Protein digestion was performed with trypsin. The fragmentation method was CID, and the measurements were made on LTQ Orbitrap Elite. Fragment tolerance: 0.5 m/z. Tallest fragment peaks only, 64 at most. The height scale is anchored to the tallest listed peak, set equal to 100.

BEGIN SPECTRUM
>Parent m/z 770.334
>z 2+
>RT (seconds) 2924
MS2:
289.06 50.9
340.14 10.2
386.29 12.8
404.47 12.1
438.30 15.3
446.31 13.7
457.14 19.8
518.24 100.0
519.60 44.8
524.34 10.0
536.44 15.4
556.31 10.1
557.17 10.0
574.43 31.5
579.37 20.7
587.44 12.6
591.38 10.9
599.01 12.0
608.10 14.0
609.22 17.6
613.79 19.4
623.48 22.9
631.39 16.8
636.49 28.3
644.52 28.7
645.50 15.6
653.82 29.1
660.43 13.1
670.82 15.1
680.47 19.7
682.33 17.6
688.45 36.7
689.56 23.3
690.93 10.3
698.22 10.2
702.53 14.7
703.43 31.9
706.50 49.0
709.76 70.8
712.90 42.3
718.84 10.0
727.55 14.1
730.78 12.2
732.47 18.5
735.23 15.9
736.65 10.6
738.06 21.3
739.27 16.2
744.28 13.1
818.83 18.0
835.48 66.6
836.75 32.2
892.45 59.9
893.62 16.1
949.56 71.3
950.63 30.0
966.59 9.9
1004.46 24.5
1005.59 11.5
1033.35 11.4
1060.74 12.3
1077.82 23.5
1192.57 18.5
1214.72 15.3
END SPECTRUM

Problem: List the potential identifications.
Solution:
1. YAGGNQGGPGYGGDNR 0.99

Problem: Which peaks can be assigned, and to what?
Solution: y2 = 289.06, y3 = 404.47, y5 = 518.24, y8 = 835.48, y9 = 892.45, y10 = 949.56, b6 = 591.38, y3-H2O = 386.29, b5-NH3 = 446.31, b7-NH3 = 631.39, b11-H2O = 1004.46, y9 13C = 893.62, y10 13C = 950.63, b11-H2O 13C = 1005.59

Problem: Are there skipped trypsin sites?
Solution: Missed cleavages: none.

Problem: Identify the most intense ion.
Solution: The peak at m/z 518.24 comes from y5, that is, the last 5 residues (GGDNR), charge 1+.

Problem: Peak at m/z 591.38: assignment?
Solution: The ion b6 gives the peak at m/z 591.38; it corresponds to the first 6 residues (YAGGNQ), charge 1+.